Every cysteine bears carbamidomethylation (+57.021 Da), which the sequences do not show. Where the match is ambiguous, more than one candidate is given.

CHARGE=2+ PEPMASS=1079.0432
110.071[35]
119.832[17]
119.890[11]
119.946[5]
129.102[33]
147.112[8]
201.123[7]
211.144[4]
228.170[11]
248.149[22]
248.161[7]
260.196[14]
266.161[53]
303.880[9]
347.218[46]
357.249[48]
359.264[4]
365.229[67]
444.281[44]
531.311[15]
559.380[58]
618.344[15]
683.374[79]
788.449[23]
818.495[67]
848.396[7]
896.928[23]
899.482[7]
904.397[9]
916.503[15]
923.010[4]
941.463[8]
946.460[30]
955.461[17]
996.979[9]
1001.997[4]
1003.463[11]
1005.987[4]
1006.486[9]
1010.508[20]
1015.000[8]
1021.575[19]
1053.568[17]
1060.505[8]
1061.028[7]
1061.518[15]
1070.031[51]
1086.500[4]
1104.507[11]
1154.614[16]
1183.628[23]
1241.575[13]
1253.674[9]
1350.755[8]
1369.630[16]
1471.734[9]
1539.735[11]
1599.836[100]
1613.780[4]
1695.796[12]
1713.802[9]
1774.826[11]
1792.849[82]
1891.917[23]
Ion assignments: -
Sequences that fit: none found

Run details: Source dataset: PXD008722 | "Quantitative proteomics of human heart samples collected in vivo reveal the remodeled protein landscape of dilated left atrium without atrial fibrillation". The analysed material came from Homo sapiens. Proteolysis: trypsin. Mass spectrometer Q Exactive, fragmentation HCD.